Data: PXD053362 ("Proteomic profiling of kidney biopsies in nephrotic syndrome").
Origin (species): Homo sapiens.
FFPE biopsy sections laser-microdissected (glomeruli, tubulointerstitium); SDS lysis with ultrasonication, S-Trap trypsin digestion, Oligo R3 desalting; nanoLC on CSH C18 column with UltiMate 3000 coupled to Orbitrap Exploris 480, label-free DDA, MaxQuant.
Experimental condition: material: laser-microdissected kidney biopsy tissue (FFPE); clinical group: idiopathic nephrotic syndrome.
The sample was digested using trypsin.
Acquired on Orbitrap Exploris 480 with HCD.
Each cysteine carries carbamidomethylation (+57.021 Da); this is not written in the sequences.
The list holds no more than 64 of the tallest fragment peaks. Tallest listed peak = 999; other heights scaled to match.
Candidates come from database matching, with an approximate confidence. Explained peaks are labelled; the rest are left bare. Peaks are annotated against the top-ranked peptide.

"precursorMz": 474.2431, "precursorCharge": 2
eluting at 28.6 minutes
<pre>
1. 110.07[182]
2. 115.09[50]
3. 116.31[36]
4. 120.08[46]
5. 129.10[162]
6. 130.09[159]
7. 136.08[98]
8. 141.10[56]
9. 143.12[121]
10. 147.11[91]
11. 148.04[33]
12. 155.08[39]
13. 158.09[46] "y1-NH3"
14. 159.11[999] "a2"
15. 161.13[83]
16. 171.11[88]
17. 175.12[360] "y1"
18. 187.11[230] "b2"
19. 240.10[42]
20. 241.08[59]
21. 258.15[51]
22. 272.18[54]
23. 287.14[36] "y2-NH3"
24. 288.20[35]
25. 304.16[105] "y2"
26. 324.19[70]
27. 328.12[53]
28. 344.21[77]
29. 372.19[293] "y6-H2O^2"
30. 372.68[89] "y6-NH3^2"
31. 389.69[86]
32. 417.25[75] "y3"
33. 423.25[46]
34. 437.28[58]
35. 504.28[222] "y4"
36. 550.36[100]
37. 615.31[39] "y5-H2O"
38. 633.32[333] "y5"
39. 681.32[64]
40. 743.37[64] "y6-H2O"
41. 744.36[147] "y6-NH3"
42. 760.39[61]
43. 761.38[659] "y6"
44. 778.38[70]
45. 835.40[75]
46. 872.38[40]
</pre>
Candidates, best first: {"SVQESLER": 0.99}
Chemical formula: C38H66N12O16
Theoretical neutral mass: 946.4720 Da
Explained intensity: 62%
Backbone bonds with an ion: 6 of 7